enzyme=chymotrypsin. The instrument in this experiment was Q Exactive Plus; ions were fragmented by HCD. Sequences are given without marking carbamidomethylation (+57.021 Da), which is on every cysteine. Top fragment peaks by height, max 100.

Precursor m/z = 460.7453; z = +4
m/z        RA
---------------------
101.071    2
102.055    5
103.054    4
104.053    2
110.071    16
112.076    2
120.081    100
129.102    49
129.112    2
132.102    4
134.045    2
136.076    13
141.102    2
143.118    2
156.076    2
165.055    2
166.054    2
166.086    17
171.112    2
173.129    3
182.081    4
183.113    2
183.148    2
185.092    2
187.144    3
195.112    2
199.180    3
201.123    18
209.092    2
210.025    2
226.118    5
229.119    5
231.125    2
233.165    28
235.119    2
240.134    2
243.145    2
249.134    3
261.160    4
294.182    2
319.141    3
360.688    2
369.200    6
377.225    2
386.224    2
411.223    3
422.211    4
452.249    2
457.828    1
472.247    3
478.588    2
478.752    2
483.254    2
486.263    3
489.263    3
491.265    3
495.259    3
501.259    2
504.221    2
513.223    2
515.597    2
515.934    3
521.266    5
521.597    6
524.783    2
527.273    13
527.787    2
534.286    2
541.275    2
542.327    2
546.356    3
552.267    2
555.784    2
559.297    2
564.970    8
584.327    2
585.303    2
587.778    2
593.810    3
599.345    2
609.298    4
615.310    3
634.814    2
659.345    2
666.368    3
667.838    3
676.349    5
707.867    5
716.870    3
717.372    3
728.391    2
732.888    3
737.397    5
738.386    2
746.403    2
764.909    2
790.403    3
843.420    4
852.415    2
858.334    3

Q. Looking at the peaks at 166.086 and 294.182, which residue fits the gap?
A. A residue mass of 128.095, that of lysine (K), matches the observed gap of 128.096.

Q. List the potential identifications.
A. FIDLNKKEN(deam)KNSNKF (prob. 0.90); else FIDLN(deam)KKENKNSNKF (prob. 0.10)

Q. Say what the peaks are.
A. immonium F (120.08), a2 (233.17), internal-ID-CO (201.12), y1 (166.09), y13+++ (527.27), y14+++ (564.97), y6++ (369.20), b12-H2O++ (707.87), immonium E (102.06), y6 (737.40), y11++ (676.35), internal-ID (229.12), y5 (609.30), b2 (261.16), y12++ (732.89), b4 (489.26), b12++ 13C (717.37), y13++ (790.40), y11-NH3++ (667.84), y4 (495.26), b12++ (716.87), b10+++ (411.22), b8-NH3++ (486.26), y2 (294.18), b5-H2O (585.30), y6-NH3++ (360.69), b2-H2O (243.15), y7 (852.42)

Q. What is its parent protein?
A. Phytanoyl-CoA hydroxylase-interacting protein (PHYHIP, Q92561), residues 38 to 52; it is shared, with other genes numbering 1.

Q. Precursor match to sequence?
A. m/z calculated: 460.7454. Resulting error: -0.3 ppm.

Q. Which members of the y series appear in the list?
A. y1, y2, y4, y5, y6, y7, y11, y12, y13 and y14.

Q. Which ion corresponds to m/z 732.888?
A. m/z 732.888: y12++, the last 12 residues (LNKKENKNSNKF), charge 2+.